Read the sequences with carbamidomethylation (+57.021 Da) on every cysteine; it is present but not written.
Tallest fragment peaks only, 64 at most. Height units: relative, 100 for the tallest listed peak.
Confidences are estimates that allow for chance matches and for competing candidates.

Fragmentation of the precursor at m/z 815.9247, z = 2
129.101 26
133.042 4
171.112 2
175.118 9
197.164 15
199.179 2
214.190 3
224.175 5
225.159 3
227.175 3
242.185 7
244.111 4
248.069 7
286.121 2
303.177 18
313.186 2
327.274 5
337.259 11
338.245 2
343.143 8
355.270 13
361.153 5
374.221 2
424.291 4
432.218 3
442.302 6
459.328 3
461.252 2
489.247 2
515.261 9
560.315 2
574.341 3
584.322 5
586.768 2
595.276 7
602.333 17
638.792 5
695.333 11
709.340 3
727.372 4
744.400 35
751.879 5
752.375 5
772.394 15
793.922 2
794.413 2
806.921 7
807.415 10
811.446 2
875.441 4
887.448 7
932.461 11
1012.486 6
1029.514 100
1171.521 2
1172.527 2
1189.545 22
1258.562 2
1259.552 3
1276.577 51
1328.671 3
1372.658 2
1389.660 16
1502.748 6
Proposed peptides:
- KLISCPGMPSKEQR (high)
Mods: only the fixed ones
Calculated mass: 1629.8331 Da
Source protein: ATP-dependent RNA helicase DDX4 (Ddx4, Q61496)
Location: 435-448
Neutral mass: 1629.835 Da
Order taken from the database: P9-S10
Ion assignments: imm. C(cam) 133.042; y1 175.118; internal LI-CO 199.179; a2 214.190; b2-H2O 224.175; b2-NH3 225.159; internal LI 227.175; b2 242.185; internal SC 248.069; internal PGM 286.121; y2 303.177; internal PSK 313.186; a3 327.274; b3-H2O 337.259; b3-NH3 338.245; internal ISC-H2O 343.143; b3 355.270; internal ISC 361.153; b4-H2O 424.291; y3 432.218; b4 442.302; y9++ 515.261; y4 560.315; a5 574.341; b5-H2O 584.322; y10-NH3++ 586.768; y10++ 595.276; b5 602.333; y11++ 638.792; y12++ 695.333; y6-NH3 727.372; y6 744.400; y13++ 751.879; y13++ isotope 752.375; parent-H2O++ 806.921; parent-NH3++ 807.415; y7 875.441; b8 887.448; y8 932.461; y9-NH3 1012.486; y9 1029.514; y10-NH3 1172.527; y10 1189.545; y11-H2O 1258.562; y11-NH3 1259.552; y11 1276.577; b12 1328.671; y12 1389.660; y13 1502.748

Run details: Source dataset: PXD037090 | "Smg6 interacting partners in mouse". Organism: Mus musculus. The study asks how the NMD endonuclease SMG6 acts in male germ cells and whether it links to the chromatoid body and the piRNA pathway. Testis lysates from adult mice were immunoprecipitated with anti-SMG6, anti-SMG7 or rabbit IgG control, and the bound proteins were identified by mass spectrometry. The sample: material: chromatoid body from testis; genotype: Smg6 germ-cell conditional knockout (Ngn3-Cre); extract: DDX4 immunoprecipitation (chromatoid body isolation). enzyme=trypsin. Instrument = LTQ Orbitrap Elite; fragmentation = HCD.